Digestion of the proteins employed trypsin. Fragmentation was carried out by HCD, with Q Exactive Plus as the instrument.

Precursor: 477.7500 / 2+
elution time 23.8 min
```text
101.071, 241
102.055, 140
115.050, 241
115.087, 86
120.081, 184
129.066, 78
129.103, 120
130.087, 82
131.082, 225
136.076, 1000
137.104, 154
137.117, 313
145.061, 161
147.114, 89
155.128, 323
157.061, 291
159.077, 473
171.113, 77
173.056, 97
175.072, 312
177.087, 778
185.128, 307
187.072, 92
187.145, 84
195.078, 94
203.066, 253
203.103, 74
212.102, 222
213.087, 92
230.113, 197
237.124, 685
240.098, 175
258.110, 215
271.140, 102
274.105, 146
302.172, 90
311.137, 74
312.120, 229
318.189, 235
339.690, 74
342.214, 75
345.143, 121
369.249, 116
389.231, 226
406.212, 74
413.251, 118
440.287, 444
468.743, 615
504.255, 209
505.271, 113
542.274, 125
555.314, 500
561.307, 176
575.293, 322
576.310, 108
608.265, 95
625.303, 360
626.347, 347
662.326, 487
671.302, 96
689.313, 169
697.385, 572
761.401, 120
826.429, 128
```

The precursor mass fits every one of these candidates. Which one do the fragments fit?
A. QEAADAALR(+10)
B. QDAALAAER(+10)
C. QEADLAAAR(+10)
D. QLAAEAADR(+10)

A, peptide QEAADAALR(+10). Looking at matched b and y ions, we get 8 for A, 2 for B, 5 for C and 2 for D.

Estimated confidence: firm, 99%
Assigned peaks:
185.128,y1
369.249,y3
440.287,y4
555.314,y5
626.347,y6
697.385,y7
826.429,y8
258.110,b2
240.098,b2-18
311.137,b3-18
312.120,b3-17
101.071,a1
230.113,a2
468.743,precursor-18(2+)
102.055,E immonium